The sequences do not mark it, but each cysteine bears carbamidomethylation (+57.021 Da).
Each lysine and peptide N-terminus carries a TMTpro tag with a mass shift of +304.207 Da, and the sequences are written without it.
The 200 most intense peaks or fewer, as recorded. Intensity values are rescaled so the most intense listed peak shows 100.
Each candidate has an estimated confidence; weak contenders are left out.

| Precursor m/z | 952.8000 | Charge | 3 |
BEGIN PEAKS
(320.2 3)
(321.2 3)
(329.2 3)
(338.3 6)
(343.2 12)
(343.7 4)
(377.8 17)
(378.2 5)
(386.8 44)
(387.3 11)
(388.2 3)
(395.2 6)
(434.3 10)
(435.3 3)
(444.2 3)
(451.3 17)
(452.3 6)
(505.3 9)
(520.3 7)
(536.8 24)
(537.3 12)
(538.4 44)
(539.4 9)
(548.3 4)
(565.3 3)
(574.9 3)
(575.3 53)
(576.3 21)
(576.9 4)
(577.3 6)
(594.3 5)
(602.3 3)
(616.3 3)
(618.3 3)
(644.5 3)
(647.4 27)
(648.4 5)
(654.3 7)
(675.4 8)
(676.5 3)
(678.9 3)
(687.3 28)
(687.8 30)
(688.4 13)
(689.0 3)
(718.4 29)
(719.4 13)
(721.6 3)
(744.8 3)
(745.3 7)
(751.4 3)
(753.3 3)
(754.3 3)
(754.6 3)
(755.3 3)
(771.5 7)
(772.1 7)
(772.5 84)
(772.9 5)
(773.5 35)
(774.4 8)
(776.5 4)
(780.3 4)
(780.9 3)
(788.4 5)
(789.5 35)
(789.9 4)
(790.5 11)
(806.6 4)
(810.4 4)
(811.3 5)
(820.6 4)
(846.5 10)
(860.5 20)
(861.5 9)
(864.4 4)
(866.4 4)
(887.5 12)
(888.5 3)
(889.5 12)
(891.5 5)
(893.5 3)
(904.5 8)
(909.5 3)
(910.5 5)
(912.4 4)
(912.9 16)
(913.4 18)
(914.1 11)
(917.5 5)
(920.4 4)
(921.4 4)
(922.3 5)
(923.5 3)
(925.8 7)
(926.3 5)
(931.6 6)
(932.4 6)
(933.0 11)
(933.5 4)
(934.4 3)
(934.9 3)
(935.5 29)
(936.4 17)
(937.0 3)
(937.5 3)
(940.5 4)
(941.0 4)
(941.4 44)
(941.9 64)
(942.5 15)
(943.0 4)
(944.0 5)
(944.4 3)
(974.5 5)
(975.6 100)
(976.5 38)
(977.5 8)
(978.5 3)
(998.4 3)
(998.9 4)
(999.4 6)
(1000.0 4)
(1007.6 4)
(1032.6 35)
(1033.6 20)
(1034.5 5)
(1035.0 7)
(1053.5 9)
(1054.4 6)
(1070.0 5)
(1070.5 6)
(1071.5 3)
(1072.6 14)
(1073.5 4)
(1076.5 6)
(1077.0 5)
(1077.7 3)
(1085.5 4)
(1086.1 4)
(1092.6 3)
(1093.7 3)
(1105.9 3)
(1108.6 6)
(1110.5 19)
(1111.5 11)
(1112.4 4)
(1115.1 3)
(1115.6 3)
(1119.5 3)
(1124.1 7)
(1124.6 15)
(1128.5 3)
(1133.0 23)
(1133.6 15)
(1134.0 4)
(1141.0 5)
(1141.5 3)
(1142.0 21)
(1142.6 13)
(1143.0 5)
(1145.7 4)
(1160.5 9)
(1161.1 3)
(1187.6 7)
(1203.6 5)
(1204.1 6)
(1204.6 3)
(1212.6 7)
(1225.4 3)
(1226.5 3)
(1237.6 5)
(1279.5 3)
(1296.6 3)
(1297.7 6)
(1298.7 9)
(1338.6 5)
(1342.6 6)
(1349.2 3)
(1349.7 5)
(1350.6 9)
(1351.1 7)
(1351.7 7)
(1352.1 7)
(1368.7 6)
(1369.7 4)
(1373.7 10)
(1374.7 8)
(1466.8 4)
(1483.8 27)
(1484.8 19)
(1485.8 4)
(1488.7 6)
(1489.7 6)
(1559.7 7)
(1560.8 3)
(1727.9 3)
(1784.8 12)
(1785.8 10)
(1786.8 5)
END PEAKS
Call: EAAAAAADGPPAADGEDGQDPHSK
Assignment confidence: very strong, 99%
Modified residues: only the fixed ones | Elemental formula: C107[13C]14H188N30[15N]4O45 | Calculated mass: 2855.3819 Da | Explained intensity: 44% | Bonds covered: 19 of 23 | Taxon: Homo sapiens | Cleavage: one end was not made by the enzyme | Order not fixed by the main ion series: P11-A12, G15-E16, G18-Q19
Peak annotations: 386.8: y4^2+, 434.3: b1, 435.3: b1 isotope, 451.3: y1, 452.3: y1 isotope, 505.3: b2, 536.8: y7^2+, 538.4: y2, 539.4: y2 isotope, 548.3: a3, 647.4: b4, 648.4: b4 isotope, 675.4: y3, 676.5: y3 isotope, 687.3: y10^2+, 718.4: b5, 719.4: b5 isotope, 772.5: y4, 789.5: b6, 860.5: b7, 861.5: b7 isotope, 887.5: y5, 888.5: y5 isotope, 941.9: y16^2+, 975.6: b8, 976.5: b8 isotope, 1032.6: b9, 1033.6: b9 isotope, 1072.6: y7, 1073.5: y7 isotope, 1187.6: y8, 1297.7: b12, 1298.7: y9-H2O, 1368.7: b13, 1369.7: b13 isotope, 1373.7: y10, 1374.7: y10 isotope, 1483.8: b14, 1484.8: b14 isotope, 1488.7: y11, 1489.7: y11 isotope, 1559.7: y12, 1560.8: y12 isotope, 1727.9: y14, 1784.8: b17, 1785.8: b17 isotope

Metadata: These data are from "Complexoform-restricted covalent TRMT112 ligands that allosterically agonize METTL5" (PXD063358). The sample analysed here came from Homo sapiens. Sample details: strain: Ramos; material: cells; extract: streptavidin enrichment of probe-labelled proteins (protein-directed ABPP); method: TMT multiplex, MS3, Orbitrap; multiplexed conditions: DMSO or competitors FWG-1A, FWG-1B, FWG-2A, FWG-2B (50 µM, 3 h) followed by alkyne probes FWG-3A, FWG-3B, FWG-4A, FWG-4B (10 µM, 1 h); fraction: 03. Protease for the digest: trypsin. MS2 fragmentation method: CID. Fragments were measured at unit resolution, so match them within 0.5 m/z.